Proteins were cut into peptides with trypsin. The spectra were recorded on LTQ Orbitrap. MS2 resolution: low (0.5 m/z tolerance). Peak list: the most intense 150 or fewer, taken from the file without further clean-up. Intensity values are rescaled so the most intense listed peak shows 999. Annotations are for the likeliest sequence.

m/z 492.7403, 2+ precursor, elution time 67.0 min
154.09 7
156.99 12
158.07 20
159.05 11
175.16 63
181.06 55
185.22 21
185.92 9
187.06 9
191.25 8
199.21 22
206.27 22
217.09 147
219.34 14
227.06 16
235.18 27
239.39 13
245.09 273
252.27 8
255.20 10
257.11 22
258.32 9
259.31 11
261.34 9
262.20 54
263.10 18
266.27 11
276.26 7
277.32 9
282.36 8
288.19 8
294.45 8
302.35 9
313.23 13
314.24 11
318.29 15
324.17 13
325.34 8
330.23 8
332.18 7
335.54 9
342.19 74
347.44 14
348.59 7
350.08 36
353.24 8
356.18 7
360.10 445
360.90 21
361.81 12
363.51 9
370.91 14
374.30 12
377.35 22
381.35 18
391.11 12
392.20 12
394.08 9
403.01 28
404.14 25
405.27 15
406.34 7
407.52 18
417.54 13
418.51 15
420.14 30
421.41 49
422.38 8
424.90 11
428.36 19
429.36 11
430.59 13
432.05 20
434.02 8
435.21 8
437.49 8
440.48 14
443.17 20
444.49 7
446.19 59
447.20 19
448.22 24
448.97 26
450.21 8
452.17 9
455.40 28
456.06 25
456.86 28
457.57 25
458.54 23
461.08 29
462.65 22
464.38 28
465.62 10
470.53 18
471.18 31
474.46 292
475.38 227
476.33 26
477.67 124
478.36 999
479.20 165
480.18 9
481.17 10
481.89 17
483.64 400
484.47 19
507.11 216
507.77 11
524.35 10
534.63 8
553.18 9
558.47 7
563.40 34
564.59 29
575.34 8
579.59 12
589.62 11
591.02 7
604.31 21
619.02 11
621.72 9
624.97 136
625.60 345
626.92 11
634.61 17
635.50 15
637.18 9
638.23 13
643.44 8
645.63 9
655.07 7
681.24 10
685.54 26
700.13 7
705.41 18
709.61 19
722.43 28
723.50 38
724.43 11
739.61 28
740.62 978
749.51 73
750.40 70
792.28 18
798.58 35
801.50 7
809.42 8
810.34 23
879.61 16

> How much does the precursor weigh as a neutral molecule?
It comes to 983.466 Da, via (m/z − 1.00728) × 2.

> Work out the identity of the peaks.
181.06 y1
217.09 a2
245.09 b2
342.19 b3-H2O
360.10 b3
478.36 y4
479.20 y4 iso1
483.64 parent-H2O++
507.11 b4
604.31 b5
625.60 y5
722.43 y6-H2O
740.62 y6

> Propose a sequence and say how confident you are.
DEDFPLSR[+6.0201]
Probability correct: 0.98
Runners-up: none

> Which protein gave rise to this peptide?
rRNA biogenesis protein RRP5 (RRP5, Q05022), residues 10 to 17.

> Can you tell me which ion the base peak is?
The identity of the m/z 478.36 peak is y4: the last 4 residues (PLSR), charge 1+.